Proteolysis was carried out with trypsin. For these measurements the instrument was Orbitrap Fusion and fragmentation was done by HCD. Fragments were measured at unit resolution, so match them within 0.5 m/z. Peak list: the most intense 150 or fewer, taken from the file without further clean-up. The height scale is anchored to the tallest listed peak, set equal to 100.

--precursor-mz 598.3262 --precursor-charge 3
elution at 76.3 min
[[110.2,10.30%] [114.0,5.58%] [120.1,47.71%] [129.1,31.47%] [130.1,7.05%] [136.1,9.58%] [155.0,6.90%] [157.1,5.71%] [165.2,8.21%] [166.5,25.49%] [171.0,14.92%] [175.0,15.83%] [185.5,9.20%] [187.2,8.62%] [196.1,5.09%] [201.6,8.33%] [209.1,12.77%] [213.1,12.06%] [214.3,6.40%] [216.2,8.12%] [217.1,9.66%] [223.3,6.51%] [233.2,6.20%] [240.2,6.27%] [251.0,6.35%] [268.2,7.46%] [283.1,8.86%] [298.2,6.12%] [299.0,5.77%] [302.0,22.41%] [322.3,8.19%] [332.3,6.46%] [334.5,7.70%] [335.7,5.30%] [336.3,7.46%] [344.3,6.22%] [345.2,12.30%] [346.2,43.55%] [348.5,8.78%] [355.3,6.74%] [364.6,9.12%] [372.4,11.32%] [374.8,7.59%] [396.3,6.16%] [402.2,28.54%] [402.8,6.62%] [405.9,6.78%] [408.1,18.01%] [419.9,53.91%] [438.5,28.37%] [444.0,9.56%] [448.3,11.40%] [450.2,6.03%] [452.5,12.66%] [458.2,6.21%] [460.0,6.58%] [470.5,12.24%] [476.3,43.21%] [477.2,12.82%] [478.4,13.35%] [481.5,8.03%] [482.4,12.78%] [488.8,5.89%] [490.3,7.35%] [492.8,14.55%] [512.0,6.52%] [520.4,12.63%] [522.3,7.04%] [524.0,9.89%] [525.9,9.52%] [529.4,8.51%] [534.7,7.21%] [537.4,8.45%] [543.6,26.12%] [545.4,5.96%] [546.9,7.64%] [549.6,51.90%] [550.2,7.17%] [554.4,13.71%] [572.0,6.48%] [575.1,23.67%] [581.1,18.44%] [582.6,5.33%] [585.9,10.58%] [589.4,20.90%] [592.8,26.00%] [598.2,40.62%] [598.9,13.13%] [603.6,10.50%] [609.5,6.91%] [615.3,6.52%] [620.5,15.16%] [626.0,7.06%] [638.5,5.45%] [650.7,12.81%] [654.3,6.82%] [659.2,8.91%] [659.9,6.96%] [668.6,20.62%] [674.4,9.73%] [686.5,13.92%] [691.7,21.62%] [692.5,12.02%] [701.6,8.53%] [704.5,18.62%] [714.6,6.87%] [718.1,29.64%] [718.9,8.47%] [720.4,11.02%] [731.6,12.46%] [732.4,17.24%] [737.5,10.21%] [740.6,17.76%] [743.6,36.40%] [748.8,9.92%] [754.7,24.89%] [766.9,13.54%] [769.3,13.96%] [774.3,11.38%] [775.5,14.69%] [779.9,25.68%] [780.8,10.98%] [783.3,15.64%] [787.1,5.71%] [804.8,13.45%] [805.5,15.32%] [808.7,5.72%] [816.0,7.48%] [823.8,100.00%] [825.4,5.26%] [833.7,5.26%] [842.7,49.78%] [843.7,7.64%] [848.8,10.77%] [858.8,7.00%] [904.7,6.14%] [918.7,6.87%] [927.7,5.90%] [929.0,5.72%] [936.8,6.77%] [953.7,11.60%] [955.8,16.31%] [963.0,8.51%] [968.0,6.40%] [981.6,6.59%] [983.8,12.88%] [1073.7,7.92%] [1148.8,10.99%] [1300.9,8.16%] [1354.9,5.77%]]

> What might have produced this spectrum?
FPDVELHLVGPLQSNK
P(correct): 99%

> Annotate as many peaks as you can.
348.5 y3, 476.3 y4, 589.4 y5, 686.5 y6, 743.6 y7, 842.7 y8, 955.8 y9, 478.4 y9++, 546.9 y10++, 823.8 y15++, 549.6 y15+++, 701.6 b6, 419.9 b7++, 525.9 b9++, 554.4 b10++, 129.1 y1-H2O, 332.3 a3, 110.2 Imm-H, 120.1 Imm-F, 477.2 y4 13C, 843.7 y8 13C

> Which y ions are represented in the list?
y3, y4, y5, y6, y7, y8, y9, y10 and y15.

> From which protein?
Pyridoxal phosphate homeostasis protein (KEC54_09070, A0AAX3WN76), residues 96 to 111; the same sequence is also encoded elsewhere (other genes: 2).

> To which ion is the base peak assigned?
Ion y15++ is the peak at m/z 823.8: the last 15 residues (PDVELHLVGPLQSNK), charge 2+.